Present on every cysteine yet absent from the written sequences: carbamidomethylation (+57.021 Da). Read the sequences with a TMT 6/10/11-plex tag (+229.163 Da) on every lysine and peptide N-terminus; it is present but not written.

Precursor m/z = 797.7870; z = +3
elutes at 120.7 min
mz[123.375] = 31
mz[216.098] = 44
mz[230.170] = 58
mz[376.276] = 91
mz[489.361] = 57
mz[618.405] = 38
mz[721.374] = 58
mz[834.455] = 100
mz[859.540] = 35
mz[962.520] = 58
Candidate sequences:
#1 YQEALQLESQLLQELK, probability 0.90
Modifications: only the fixed ones
Formula: C102[13C]8H181N23[15N]2O33
Matched intensity: 95%
Bonds covered: 7 of 15
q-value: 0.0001
Source protein: 26S proteasome non-ATPase regulatory subunit 11B (psmd11b, F1QGH9)
Protein positions: 143-158
Order not shown by the fragments: Y1-A4, L7-L11, L12-Q13
Marked peaks: 216.10 (int(SQ)), 230.17 (whole tag), 376.28 (y1), 489.36 (y2), 618.41 (y3), 721.37 (b4), 834.46 (b5), 859.54 (y5), 962.52 (b6)

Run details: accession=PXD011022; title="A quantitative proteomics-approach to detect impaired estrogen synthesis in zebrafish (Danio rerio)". The analysed material came from Danio rerio. Recorded for this sample: material: testis; time: 21 days exposure. The protein sample was treated with trypsin for digestion. Spectra were acquired on Q Exactive.